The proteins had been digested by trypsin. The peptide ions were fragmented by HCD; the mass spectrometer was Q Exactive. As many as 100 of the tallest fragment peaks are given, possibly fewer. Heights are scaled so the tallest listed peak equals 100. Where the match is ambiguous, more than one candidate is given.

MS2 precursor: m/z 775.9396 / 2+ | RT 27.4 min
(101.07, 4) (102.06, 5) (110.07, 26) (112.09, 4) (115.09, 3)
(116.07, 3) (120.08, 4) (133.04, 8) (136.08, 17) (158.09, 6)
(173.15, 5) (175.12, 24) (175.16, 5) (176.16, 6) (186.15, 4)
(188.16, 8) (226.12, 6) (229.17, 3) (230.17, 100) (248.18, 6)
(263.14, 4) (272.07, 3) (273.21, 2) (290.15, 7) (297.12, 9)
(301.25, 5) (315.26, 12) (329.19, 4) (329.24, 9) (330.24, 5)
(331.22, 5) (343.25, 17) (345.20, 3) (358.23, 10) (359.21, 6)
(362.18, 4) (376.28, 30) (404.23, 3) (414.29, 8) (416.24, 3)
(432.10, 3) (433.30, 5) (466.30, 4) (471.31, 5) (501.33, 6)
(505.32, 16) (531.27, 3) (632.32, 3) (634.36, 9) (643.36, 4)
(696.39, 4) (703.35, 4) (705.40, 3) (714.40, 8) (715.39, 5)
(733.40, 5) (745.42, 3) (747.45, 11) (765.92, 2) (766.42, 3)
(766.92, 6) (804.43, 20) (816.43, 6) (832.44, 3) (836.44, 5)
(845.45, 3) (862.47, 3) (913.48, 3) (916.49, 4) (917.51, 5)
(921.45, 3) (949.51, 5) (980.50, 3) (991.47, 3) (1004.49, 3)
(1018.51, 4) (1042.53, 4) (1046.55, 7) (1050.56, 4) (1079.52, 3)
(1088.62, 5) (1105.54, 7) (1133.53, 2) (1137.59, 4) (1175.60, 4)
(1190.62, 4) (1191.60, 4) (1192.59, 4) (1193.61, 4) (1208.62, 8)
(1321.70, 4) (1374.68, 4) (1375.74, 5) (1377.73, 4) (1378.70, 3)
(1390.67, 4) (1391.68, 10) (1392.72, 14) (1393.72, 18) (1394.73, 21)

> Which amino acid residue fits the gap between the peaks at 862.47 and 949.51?
A gap of 87.04 fits serine (S), residue mass 87.03.

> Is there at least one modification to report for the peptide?
Yes, report a TMT 6/10/11-plex tag on the N-terminus and a TMT 6/10/11-plex tag on K10.

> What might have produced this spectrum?
(+229.16)-LASTSDIEEK(+229.16)
Probability correct: 0.99

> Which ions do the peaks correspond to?
376.28: y1
505.32: y2
634.36: y3
747.45: y4
862.47: y5
949.51: y6
1050.56: y7
1137.59: y8
1208.62: y9
343.25: b1
414.29: b2
501.33: b3
804.43: b6
917.51: b7
1046.55: b8
1175.60: b9
845.45: y5-NH3
1190.62: y9-H2O
1191.60: y9-NH3
315.26: a1
766.92: precursor-H2O²⁺
102.06: imm E
230.17: intact tag
1192.59: y9-NH3 13C
1193.61: y9-NH3 13C2

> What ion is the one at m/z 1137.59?
The ion at m/z 1137.59 is y8, corresponding to the last 8 residues (STSDIEEK), charge 1+.